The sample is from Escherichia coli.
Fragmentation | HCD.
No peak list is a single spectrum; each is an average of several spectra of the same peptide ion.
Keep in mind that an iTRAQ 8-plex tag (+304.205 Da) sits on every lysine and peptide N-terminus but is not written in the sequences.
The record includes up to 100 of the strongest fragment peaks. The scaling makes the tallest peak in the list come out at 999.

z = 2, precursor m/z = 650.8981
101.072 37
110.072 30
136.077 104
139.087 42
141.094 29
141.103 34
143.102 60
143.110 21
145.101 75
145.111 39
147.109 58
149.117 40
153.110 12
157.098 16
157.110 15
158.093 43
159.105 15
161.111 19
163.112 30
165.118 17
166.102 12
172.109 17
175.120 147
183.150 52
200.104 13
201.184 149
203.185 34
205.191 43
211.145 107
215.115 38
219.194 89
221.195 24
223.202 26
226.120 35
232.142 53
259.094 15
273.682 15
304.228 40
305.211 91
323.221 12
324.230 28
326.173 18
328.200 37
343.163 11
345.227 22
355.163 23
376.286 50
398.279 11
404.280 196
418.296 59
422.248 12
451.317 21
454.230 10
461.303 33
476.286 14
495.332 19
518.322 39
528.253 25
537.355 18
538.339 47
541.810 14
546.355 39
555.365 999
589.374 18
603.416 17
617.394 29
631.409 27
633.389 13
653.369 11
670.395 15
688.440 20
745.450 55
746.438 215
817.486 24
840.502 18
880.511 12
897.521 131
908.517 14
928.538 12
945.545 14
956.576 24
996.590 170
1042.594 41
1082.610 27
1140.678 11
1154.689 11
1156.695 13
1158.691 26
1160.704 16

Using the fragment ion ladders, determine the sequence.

Precursor m/z = 650.8981, charge = 2+, neutral mass = 1299.782 Da.

From the C-terminus, the y series, with water plus one proton (19.018) as its origin:
y1 175.120: +156.102 = R
y2 232.142: +57.022 = G
y3 345.227: +113.085 = L/I
y5 555.365: +210.138 = a gap that could be L/I + P
y6 670.395: +115.030 = D
y8 840.502: +170.107 = a gap that could be A + V, or G + L/I
y9 897.521: +57.019 = G
MH+ - last y ion: 403.27 = V with the terminal +304.21

b series, read from the N-terminus, beginning at a proton (1.007):
b1 404.280: +403.273 = V with the terminal +304.21
b2 461.303: +57.023 = G
b3 518.322: +57.019 = G
b4 631.409: +113.087 = L/I
b5 746.438: +115.029 = D
b7 956.576: +210.138 = a gap that could be L/I + P
Between the last b ion and the whole peptide (MH+ - H2O): 326.20 = an unassigned stretch

That gives VGGLD[210.138 Da]LGR; these steps do not settle the rest. Mass does not tell L from I, so L stands for either.

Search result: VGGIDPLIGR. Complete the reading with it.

Gap 210.138 -> PL (210.137)
Calculated mass 1299.782 Da; observed 1299.782 Da.

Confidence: 0.99
Annotated peaks: {"175.120": "y1 +R", "232.142": "y2 +G", "345.227": "y3 +I", "555.365": "y5 +PL", "670.395": "y6 +D", "840.502": "y8 +GI", "897.521": "y9 +G", "404.280": "b1 +V", "461.303": "b2 +G", "518.322": "b3 +G", "631.409": "b4 +I", "746.438": "b5 +D", "956.576": "b7 +PL", "157.110": "y1-H2O", "158.093": "y1-NH3", "215.115": "y2-NH3", "328.200": "y3-NH3", "538.339": "y5-NH3", "653.369": "y6-NH3", "376.286": "a1", "603.416": "a4", "183.150": "internal PL-CO", "211.145": "internal PL", "324.230": "internal PLI", "326.173": "internal IDP", "343.163": "internal GGID", "305.211": "tag ion"}